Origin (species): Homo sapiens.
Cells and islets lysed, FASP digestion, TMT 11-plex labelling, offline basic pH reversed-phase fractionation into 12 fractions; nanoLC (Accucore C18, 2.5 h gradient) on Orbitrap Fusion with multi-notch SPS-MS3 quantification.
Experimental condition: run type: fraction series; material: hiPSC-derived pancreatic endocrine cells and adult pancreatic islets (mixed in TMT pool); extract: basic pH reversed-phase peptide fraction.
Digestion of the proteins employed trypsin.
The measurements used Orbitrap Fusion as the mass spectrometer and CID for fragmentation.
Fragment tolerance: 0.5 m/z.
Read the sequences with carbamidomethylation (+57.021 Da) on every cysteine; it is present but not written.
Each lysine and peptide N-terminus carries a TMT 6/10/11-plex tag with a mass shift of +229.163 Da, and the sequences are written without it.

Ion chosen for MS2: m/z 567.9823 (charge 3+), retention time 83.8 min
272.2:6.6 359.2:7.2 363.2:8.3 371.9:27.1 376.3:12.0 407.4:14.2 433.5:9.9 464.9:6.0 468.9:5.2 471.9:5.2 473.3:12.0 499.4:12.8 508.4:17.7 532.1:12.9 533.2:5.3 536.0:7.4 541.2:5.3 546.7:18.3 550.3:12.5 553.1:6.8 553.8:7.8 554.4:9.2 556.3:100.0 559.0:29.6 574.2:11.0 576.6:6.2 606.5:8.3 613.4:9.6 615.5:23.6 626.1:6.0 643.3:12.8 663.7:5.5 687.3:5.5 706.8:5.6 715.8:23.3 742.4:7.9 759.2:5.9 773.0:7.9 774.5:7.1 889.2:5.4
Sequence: ALSAAVADSLTNSPR
Chance of being right: 99%
Close rivals: none close
Elemental formula: C69[13C]4H125N20[15N]O25
Monoisotopic mass: 1700.9260 Da
Precursor error: -0.5 ppm
Matched intensity: 58%
Backbone bonds with an ion: 9 of 14
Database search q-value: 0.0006
From protein: Genetic suppressor element 1 (GSE1, Q14687)
Protein positions: 897-911
Taxon: Homo sapiens
Peak annotations: 272.2 y_2, 359.2 y_3, 407.4 b_7^2, 464.9 b_8^2, 473.3 y_4 or a_3, 499.4 b_9-H2O^2, 508.4 b_9^2, 554.4 b_4-H2O, 556.3 b_10-H2O^2 or y_5-H2O, 574.2 y_5, 606.5 b_11-H2O^2, 615.5 b_11^2, 643.3 b_5, 687.3 y_6, 706.8 b_13-H2O^2, 715.8 b_13^2, 742.4 b_6, 774.5 y_7, 889.2 y_8